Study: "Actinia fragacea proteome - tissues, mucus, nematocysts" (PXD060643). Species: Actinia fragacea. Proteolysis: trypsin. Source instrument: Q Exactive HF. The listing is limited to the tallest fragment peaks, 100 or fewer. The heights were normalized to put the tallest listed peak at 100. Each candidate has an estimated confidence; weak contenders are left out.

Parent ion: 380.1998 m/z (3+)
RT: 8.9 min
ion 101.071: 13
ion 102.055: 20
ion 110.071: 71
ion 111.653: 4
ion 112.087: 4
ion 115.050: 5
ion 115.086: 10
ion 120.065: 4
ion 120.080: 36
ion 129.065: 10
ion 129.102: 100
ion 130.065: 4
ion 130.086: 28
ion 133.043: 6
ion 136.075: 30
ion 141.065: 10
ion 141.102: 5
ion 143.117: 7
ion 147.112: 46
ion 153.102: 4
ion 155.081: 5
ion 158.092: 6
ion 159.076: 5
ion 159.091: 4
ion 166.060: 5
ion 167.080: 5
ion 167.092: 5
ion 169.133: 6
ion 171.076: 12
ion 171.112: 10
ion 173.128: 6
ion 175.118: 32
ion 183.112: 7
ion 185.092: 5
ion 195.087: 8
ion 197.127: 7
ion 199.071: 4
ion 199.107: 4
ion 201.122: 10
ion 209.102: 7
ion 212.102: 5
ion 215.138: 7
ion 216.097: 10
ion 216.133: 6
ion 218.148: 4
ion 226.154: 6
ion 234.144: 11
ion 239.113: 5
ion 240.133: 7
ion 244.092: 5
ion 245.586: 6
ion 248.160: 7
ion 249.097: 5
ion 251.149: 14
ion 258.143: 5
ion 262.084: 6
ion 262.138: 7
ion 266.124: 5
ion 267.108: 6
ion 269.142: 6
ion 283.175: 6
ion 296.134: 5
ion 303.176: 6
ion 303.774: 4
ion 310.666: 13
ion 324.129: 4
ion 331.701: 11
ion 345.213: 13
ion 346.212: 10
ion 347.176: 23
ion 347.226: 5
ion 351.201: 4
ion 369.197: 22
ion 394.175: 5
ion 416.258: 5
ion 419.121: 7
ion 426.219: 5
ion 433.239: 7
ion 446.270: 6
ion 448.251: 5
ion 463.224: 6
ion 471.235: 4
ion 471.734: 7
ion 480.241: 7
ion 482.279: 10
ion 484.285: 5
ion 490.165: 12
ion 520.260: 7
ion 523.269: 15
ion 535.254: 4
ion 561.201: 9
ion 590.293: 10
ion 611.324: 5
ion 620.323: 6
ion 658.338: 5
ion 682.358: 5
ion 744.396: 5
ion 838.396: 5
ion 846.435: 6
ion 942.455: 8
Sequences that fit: {"VPNENTHLSK": "confident, 99%"}
Precursor error: -0.2 ppm | Matched intensity: 36% | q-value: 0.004 | Protein: Dynein heavy chain 2, axonemal-like (LOC116301988, A0A6P8IJY6) | Position in protein: 219-228 | Residues the ladder does not order: N3-T6
Peaks accounted for: y1 at 147.112 | y2 at 234.144 | y3 at 347.226 | y4 at 484.285 | y8 at 942.455 | y8(2+) at 471.734 | y9(2+) at 520.260 | y9(3+) at 347.176 | b2 at 197.127 | y1-H2O at 129.102 | y1-NH3 at 130.086 | y2-H2O at 216.133 | y8-NH3(2+) at 463.224 | a2 at 169.133 | a3 at 283.175 | E immonium at 102.055 | H immonium at 110.071